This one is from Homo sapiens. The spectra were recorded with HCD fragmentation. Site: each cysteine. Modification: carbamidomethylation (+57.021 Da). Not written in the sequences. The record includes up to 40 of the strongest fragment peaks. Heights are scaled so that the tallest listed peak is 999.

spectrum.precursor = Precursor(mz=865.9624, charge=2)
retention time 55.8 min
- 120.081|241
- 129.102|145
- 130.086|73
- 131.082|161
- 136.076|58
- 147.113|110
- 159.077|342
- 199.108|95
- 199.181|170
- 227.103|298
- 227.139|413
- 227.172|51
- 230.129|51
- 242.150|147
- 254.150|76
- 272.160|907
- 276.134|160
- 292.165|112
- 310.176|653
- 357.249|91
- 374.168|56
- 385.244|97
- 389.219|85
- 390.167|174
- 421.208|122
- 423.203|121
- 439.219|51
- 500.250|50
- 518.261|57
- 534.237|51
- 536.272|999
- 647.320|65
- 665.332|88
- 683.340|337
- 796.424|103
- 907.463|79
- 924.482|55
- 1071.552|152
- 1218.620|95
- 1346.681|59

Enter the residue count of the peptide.
The peptide is 14 residues long.

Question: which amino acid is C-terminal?
Lysine (K).

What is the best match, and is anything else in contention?
SALIQFFQIFPEYK
Match probability: 99%

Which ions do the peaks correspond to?
m/z 147.113: y1
m/z 310.176: y2
m/z 439.219: y3
m/z 536.272: y4
m/z 683.340: y5
m/z 796.424: y6
m/z 924.482: y7
m/z 1071.552: y8
m/z 1218.620: y9
m/z 1346.681: y10
m/z 159.077: b2
m/z 272.160: b3
m/z 385.244: b4
m/z 129.102: y1-18
m/z 130.086: y1-17
m/z 292.165: y2-18
m/z 421.208: y3-18
m/z 518.261: y4-18
m/z 665.332: y5-18
m/z 907.463: y7-17
m/z 254.150: b3-18
m/z 131.082: a2
m/z 357.249: a4
m/z 199.108: internal-PE-28
m/z 227.103: internal-PE
m/z 242.150: internal-IQ
m/z 276.134: internal-QF
m/z 389.219: internal-IQF
m/z 390.167: internal-PEY
m/z 423.203: internal-QFF
m/z 120.081: Imm-F
m/z 136.076: Imm-Y